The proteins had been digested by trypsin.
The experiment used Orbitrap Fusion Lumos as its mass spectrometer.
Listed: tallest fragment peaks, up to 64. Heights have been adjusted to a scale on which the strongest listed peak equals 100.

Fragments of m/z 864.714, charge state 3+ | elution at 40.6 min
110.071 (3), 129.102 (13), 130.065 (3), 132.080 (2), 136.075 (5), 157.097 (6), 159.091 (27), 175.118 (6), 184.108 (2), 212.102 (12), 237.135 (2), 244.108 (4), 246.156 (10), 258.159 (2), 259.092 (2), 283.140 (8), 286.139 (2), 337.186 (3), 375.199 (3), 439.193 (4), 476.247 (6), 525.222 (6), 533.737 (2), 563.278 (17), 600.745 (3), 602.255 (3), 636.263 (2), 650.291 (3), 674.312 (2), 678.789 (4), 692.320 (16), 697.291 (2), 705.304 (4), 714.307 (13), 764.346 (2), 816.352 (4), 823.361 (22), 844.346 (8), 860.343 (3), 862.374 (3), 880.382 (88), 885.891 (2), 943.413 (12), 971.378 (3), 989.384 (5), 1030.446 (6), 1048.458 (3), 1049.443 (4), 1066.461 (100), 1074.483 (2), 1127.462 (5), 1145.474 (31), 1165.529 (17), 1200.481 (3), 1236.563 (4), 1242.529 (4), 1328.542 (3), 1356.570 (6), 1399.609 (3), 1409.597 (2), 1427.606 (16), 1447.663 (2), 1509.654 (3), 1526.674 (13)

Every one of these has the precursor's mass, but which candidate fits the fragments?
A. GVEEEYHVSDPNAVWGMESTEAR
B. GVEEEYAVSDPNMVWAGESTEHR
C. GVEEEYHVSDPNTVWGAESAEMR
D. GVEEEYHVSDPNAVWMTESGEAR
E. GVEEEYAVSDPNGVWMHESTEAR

Candidate A, GVEEEYHVSDPNAVWGMESTEAR. Looking at matched b and y ions, we get 25 for A, 4 for B, 12 for C, 21 for D and 9 for E.

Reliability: confident, 99%
Ion assignments: y_9+ 1066.461, y_8+ 880.382, b_10+ 1145.474, imm(W) 159.091, y_7+ 823.361, y_5+ 563.278, y_10+ 1165.529, b_13+ 1427.606, y_6+ 692.320, a_2+ 129.102, b_13++ 714.307, b_14+ 1526.674, b_8+ 943.413, internal PN 212.102, y_2+ 246.156, internal PNA 283.140, b_7+ 844.346, y_4+ 476.247, y_1+ 175.118, b_9+ 1030.446, b_12+ 1356.570, b_2+ 157.097, y_9-NH3++ 525.222, b_10-H2O+ 1127.462, imm(Y) 136.075, internal WG 244.108, y_9-NH3+ 1049.443, b_12++ 678.789, b_13-H2O++ 705.304, y_11+ 1236.563, internal HVSD 439.193, b_11+ 1242.529, y_15-H2O++ 816.352, imm(H) 110.071, y_3+ 375.199, a_13+ 1399.609, b_14-NH3+ 1509.654, y_8-H2O+ 862.374, y_9-H2O+ 1048.458, y_6-H2O+ 674.312, internal EE 259.092, b_13-H2O+ 1409.597, y_13+ 1447.663, y_9++ 533.737, b_3+ 286.139, internal PN-CO 184.108, internal HV 237.135